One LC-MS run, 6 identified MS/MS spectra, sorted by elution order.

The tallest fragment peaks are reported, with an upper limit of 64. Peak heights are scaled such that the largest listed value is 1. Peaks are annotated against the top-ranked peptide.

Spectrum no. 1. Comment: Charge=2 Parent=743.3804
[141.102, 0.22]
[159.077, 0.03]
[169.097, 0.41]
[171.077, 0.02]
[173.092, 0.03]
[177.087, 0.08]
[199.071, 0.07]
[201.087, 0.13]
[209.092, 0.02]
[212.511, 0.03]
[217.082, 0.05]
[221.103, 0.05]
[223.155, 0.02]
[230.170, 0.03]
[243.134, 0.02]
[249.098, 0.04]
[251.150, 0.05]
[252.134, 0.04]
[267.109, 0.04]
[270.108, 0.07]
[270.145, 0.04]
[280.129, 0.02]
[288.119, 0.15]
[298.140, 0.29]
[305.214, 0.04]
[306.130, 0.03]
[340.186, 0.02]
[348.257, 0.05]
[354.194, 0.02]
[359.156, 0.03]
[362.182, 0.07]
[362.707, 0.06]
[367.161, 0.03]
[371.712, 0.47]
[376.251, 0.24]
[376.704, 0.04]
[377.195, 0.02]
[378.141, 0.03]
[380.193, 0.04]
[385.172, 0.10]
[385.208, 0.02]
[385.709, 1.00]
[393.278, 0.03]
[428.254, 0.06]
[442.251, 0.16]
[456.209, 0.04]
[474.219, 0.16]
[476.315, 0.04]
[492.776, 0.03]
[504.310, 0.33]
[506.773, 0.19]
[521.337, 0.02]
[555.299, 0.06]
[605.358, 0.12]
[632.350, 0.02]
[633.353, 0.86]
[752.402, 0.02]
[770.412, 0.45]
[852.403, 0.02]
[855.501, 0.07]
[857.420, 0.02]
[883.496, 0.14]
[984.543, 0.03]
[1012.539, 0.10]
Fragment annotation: 177.087 [y2] | 306.130 [y3] | 474.219 [y5] | 376.251 [b1] | 504.310 [b2] | 633.353 [b3] | 770.412 [b4] | 883.496 [b5] | 442.251 [b5²⁺] | 1012.539 [b6] | 506.773 [b6²⁺] | 555.299 [b7²⁺] | 159.077 [y2-H2O] | 288.119 [y3-H2O] | 359.156 [y4-H2O] | 456.209 [y5-H2O] | 752.402 [b4-H2O] | 348.257 [a1] | 476.315 [a2] | 605.358 [a3] | 855.501 [a5] | 984.543 [a6] | 141.102 [PA-CO internal] | 169.097 [PA internal] | 173.092 [AE-CO internal] | 199.071 [ES-H2O internal] | 201.087 [AE internal] | 217.082 [ES internal] | 223.155 [HL-CO internal] | 243.134 [LE internal] | 249.098 [EH-H2O internal] | 251.150 [HL internal] | 267.109 [EH internal] | 280.129 [EPA-H2O internal] | 298.140 [EPA internal] | 340.186 [LEP internal] | 362.182 [EHL-H2O internal] | 380.193 [EHL internal] | 385.172 [PAES internal] | 305.214 [whole tag]
Proposed peptide: [+304.2071]-AQEHLEPAESA
Match probability: 99%
Protein match: Ubiquinone biosynthesis O-methyltransferase, mitochondrial (Coq3, Q63159)
Stretches of unproven order: S10-A11

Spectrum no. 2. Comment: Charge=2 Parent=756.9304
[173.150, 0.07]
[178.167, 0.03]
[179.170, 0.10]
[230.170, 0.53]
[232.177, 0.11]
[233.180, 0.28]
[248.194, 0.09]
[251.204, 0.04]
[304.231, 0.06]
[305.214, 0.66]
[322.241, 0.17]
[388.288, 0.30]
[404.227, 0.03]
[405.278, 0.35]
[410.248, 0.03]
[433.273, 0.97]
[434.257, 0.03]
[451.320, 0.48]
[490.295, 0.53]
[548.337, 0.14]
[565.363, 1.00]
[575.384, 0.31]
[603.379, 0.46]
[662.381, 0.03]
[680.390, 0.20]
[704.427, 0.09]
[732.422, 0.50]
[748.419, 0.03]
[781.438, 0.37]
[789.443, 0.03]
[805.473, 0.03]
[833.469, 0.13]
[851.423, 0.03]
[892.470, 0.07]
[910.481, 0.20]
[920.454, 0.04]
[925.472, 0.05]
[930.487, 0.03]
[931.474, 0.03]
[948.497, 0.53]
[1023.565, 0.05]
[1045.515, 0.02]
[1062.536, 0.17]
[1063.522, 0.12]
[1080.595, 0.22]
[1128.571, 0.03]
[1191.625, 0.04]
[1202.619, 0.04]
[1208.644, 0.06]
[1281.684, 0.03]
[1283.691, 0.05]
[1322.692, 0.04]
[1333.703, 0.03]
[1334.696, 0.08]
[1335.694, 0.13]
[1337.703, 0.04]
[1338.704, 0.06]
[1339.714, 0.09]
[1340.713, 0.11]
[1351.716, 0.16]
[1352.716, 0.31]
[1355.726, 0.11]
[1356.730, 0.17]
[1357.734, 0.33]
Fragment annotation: 451.320 [y1] | 565.363 [y2] | 680.390 [y3] | 781.438 [y4] | 910.481 [y5] | 1023.565 [y6] | 1080.595 [y7] | 433.273 [b1] | 490.295 [b2] | 603.379 [b3] | 732.422 [b4] | 833.469 [b5] | 948.497 [b6] | 1062.536 [b7] | 548.337 [y2-NH3] | 662.381 [y3-H2O] | 892.470 [y5-H2O] | 930.487 [b6-H2O] | 931.474 [b6-NH3] | 1045.515 [b7-NH3] | 405.278 [a1] | 575.384 [a3] | 704.427 [a4] | 805.473 [a5] | 748.419 [precursor-NH3²⁺] | 305.214 [whole tag]
Proposed peptide: [+304.2071]-QGLETDNK[+304.2071]
Match probability: 99%
Protein match: Myosin-10 (Myh10, Q9JLT0)
Stretches of unproven order: none

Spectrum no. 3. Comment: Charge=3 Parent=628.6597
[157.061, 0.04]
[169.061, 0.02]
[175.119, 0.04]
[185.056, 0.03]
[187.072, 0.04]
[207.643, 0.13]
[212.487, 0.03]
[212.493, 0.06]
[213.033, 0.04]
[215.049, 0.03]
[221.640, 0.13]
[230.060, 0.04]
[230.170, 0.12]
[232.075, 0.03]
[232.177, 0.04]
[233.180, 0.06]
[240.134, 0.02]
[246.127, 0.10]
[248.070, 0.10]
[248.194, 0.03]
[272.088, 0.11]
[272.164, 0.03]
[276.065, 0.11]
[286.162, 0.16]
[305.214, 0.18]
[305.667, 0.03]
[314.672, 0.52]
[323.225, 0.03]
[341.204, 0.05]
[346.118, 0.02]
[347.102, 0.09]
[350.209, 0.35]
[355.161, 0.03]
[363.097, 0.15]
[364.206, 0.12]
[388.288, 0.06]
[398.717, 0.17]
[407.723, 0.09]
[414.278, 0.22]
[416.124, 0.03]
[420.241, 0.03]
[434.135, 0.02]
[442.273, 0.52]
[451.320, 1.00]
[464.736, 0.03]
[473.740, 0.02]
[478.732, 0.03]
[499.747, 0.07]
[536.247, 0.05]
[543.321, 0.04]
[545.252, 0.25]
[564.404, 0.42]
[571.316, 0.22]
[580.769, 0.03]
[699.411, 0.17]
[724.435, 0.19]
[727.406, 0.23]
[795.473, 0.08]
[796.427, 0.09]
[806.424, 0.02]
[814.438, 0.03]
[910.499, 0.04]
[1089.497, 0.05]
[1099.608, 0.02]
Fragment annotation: 451.320 [y1] | 564.404 [y2] | 724.435 [y3] | 795.473 [y4] | 910.499 [y5] | 442.273 [b1] | 221.640 [b1²⁺] | 571.316 [b2] | 286.162 [b2²⁺] | 314.672 [b3²⁺] | 727.406 [b4] | 364.206 [b4²⁺] | 814.438 [b5] | 407.723 [b5²⁺] | 1089.497 [b7] | 545.252 [b7²⁺] | 580.769 [b8²⁺] | 305.667 [b3-H2O²⁺] | 796.427 [b5-H2O] | 398.717 [b5-H2O²⁺] | 478.732 [b6-H2O²⁺] | 536.247 [b7-H2O²⁺] | 414.278 [a1] | 543.321 [a2] | 699.411 [a4] | 169.061 [EG-H2O internal] | 187.072 [EG internal] | 230.060 [SC[+57.0215]-H2O internal] | 232.075 [AC[+57.0215] internal] | 248.070 [SC[+57.0215] internal] | 276.065 [C[+57.0215]D internal] | 347.102 [C[+57.0215]DA internal] | 363.097 [SC[+57.0215]D internal] | 434.135 [SC[+57.0215]DA internal] | 305.214 [whole tag]
Proposed peptide: [+304.2071]-HEGVSC[+57.0215]DAC[+57.0215]LK[+304.2071]
Match probability: 99%
Protein match: E3 ubiquitin-protein ligase KCMF1 (Kcmf1, A0A8I5ZJH0)
Stretches of unproven order: none

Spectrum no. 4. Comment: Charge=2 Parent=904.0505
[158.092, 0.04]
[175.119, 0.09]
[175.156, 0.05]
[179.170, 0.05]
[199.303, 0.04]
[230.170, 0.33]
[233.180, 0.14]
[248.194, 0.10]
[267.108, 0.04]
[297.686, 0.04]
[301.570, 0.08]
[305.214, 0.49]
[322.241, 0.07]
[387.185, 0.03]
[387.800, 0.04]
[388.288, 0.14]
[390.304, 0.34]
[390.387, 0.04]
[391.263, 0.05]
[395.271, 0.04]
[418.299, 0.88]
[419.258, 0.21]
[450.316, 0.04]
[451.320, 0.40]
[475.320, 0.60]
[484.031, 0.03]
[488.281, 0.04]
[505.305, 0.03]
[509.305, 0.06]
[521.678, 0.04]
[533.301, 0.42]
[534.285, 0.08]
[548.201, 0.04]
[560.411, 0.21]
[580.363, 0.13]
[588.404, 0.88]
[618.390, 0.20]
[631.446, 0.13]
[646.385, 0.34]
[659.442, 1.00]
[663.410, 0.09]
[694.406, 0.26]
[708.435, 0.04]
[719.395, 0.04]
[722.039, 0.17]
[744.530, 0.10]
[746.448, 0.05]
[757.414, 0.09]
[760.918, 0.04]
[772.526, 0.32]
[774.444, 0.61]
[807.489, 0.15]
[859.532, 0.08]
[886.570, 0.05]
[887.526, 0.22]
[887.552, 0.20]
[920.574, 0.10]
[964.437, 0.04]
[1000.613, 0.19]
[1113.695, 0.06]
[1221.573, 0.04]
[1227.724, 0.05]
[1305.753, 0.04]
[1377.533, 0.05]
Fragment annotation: 451.320 [y1] | 580.363 [y2] | 694.406 [y3] | 807.489 [y4] | 920.574 [y5] | 419.258 [b1] | 533.301 [b2] | 646.385 [b3] | 774.444 [b4] | 887.526 [b5] | 1000.613 [b6] | 1113.695 [b7] | 757.414 [b4-NH3] | 391.263 [a1] | 505.305 [a2] | 618.390 [a3] | 746.448 [a4] | 859.532 [a5] | 305.214 [whole tag]
Proposed peptide: [+304.2071]-NNIQILLNEK[+304.2071]
Match probability: 99%
Stretches of unproven order: none

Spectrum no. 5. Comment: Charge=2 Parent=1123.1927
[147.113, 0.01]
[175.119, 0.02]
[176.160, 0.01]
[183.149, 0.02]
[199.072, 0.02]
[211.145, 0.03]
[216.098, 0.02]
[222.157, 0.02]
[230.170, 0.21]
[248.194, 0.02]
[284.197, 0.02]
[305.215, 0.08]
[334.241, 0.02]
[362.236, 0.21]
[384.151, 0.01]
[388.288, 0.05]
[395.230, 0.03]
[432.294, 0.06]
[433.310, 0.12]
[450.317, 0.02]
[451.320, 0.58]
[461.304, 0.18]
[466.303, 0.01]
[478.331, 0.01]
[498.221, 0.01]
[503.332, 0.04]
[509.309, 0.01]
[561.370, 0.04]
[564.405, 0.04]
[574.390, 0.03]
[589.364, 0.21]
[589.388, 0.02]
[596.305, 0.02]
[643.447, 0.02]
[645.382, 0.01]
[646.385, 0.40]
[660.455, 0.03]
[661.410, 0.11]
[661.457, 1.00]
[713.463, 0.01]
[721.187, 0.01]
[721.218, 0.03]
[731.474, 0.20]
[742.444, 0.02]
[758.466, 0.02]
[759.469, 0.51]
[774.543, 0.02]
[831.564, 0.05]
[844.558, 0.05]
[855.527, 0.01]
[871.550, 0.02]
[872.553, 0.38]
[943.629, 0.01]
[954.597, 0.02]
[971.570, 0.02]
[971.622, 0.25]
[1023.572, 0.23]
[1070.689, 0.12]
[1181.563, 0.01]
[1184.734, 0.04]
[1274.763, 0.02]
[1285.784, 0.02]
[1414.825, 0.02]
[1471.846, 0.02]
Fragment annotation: 451.320 [y1] | 564.405 [y2] | 661.457 [y3] | 774.543 [y4] | 831.564 [y5] | 1274.763 [y9] | 362.236 [b1] | 461.304 [b2] | 589.364 [b3] | 646.385 [b4] | 759.469 [b5] | 872.553 [b6] | 971.622 [b7] | 1070.689 [b8] | 1184.734 [b9] | 1285.784 [b10] | 1414.825 [b11] | 1471.846 [b12] | 643.447 [y3-H2O] | 742.444 [b5-NH3] | 855.527 [b6-NH3] | 954.597 [b7-NH3] | 334.241 [a1] | 433.310 [a2] | 561.370 [a3] | 731.474 [a5] | 844.558 [a6] | 943.629 [a7] | 183.149 [IP-CO internal] | 211.145 [IP internal] | 216.098 [NT internal] | 284.197 [GII internal] | 305.215 [whole tag]
Proposed peptide: [+304.2071]-GVQGIIVVNTEGIPIK[+304.2071]
Match probability: 99%
Protein match: Dynein light chain roadblock-type 1 (Dynlrb1, P62628)
Stretches of unproven order: none

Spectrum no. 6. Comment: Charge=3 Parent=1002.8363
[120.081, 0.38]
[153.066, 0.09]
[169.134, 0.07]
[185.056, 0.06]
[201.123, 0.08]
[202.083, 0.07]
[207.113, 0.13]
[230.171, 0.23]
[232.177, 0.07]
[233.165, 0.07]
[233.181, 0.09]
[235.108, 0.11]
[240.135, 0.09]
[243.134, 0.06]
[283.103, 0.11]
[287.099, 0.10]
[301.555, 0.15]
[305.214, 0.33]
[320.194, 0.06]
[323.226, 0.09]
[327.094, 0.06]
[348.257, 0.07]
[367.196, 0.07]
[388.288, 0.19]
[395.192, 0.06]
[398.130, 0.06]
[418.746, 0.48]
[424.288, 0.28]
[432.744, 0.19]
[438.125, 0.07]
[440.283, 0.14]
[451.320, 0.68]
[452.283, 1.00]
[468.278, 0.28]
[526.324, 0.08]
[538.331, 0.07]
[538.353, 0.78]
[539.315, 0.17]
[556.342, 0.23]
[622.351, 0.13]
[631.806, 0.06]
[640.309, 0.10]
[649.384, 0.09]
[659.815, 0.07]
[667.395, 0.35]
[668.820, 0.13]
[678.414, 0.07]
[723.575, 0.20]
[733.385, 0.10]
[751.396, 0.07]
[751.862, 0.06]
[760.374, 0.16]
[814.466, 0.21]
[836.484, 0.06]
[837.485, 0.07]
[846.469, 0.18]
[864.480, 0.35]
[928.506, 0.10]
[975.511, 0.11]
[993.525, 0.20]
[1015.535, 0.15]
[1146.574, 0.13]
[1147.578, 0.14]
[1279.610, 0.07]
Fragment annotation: 451.320 [y1] | 538.353 [y2] | 667.395 [y3] | 814.466 [y4] | 928.506 [y5] | 1015.535 [y6] | 1146.574 [y7] | 452.283 [b1] | 539.315 [b2] | 649.384 [y3-H2O] | 622.351 [b3-CH4SO] | 751.396 [b4-CH4SO] | 864.480 [b5-CH4SO] | 993.525 [b6-CH4SO] | 1279.610 [b9-CH4SO] | 424.288 [a1] | 201.123 [LS internal] | 202.083 [SN internal] | 207.113 [SF-CO internal] | 235.108 [SF internal] | 243.134 [EL internal] | 287.099 [GND internal] | 120.081 [imm. F] | 305.214 [whole tag] | 1147.578 [y7 iso1]
Proposed peptide: [+304.2071]-FSM[+15.9949]ELEGNDGLSFIMSNFESK[+304.2071]
Match probability: 85%
Stretches of unproven order: M3-I14

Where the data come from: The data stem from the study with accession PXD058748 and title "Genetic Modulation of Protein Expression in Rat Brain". The sample was taken from Rattus norvegicus. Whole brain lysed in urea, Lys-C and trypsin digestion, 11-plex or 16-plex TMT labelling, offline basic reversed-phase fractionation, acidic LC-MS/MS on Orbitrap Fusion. Recorded for this sample: material: whole brain. The protease used was trypsin. The instrument was Orbitrap Fusion, and the fragmentation method was HCD.